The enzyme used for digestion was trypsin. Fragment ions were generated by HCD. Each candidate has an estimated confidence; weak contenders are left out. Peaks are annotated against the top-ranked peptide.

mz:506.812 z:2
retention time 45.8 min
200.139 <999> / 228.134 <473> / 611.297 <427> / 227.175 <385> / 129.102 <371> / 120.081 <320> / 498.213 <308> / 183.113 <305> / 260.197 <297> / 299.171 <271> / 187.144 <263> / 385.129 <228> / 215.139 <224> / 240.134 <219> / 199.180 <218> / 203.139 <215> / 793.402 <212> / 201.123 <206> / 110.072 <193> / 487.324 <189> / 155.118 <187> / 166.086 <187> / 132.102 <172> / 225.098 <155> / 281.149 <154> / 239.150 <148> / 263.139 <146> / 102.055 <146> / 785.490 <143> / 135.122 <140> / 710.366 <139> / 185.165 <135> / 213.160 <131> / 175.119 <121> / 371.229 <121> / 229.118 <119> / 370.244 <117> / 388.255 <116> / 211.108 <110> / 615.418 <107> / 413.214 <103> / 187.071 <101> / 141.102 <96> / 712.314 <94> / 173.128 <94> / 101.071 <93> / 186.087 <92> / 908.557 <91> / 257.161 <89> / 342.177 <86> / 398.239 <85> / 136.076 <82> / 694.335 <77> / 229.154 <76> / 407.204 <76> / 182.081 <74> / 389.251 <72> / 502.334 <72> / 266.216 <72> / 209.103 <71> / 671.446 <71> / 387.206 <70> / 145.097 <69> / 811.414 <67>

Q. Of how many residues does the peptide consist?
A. 9 residues long.

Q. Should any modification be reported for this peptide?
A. The answer is no.

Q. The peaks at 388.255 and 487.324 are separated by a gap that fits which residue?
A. Measured gap 99.069 versus residue mass 99.068: a match to valine (V).

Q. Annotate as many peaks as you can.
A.
mz,ion
200.14,a_2
228.13,b_2
260.20,y_2
299.17,int(LNA)
487.32,y_4
132.10,y_1
785.49,y_7
371.23,y_3-NH3
370.24,y_3-H2O
388.26,y_3
211.11,b_2-NH3
413.21,b_4
101.07,immonium Q
342.18,b_3
398.24,int(NAIV)
671.45,y_6

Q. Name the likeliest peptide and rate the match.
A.
1. NLNAIVQKL	0.99